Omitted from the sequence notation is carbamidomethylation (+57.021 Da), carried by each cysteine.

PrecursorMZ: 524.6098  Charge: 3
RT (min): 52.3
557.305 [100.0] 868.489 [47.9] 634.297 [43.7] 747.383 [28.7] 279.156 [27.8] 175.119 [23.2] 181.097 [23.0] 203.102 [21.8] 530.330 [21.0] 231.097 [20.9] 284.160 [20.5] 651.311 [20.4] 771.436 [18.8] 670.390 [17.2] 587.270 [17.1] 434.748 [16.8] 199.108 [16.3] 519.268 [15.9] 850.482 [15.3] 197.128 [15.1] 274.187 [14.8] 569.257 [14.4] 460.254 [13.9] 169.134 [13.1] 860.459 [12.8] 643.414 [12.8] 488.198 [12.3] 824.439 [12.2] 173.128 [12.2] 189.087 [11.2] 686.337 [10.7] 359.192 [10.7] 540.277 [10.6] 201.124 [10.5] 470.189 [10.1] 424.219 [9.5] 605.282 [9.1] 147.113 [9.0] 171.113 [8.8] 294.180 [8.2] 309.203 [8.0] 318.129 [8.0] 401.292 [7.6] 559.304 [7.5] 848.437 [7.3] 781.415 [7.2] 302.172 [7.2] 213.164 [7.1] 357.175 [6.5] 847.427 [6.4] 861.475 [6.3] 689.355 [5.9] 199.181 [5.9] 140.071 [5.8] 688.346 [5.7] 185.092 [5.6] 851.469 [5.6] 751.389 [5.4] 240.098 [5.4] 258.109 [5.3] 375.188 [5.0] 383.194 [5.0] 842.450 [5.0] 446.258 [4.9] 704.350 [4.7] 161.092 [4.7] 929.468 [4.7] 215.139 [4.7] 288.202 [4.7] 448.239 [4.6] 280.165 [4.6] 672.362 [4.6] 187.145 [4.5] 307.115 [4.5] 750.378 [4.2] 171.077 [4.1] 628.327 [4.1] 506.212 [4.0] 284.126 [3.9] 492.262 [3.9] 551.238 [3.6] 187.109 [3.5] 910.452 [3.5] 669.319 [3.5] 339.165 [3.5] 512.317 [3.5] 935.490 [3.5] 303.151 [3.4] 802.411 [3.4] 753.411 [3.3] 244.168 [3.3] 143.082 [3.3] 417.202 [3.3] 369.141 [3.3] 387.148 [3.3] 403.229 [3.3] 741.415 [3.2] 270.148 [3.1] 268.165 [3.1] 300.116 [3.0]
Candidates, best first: {"TESSTVVPTLPGEVR": "very likely"}
Mods: none
Theoretical neutral mass: 1570.8203 Da
Mass error: -8.1 ppm
Intensity explained: 55%
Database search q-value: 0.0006
Protein match: Ceruloplasmin (Cp, Q61147)
Protein positions: 836-850
Order not fixed by the main ion series: T1-E2, S4-T5
Peak assignments: 557.305 = y5, 868.489 = y8, 279.156 = y5++, 175.119 = y1, 181.097 = int PT-H2O, 203.102 = a2, 231.097 = b2, 771.436 = y7, 670.390 = y6, 587.270 = b6-H2O, 434.748 = y8++, 199.108 = int PT, 850.482 = y8-H2O, 197.128 = int VP, 274.187 = y2, 460.254 = y4, 169.134 = int VP-CO, 488.198 = b5-H2O, 173.128 = int TV-CO, 189.087 = int ST, 686.337 = b7-H2O, 540.277 = y5-NH3, 201.124 = int TV, 605.282 = b6, 171.113 = int PT-CO, 318.129 = b3, 851.469 = y8-NH3, 375.188 = int SSTV, 383.194 = int PGEV, 704.350 = b7, 161.092 = int ST-CO, 215.139 = int TL, 187.145 = int TL-CO, 171.077 = int ST-H2O, 506.212 = b5, 284.126 = int PGE, 387.148 = b4-H2O, 403.229 = y3, 270.148 = y5-H2O++, 268.165 = int LPG, 300.116 = b3-H2O

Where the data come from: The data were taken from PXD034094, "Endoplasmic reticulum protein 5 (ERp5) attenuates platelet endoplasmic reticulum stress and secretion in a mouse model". Organism(s): Mus musculus. Conditions of this sample: genotype: wild type; material: platelet releasate; treatment: thrombin 0.5 U/ml; time: 5 min; sex: male. The peptides result from digestion with trypsin. Instrument and fragmentation method: Q Exactive HF, HCD.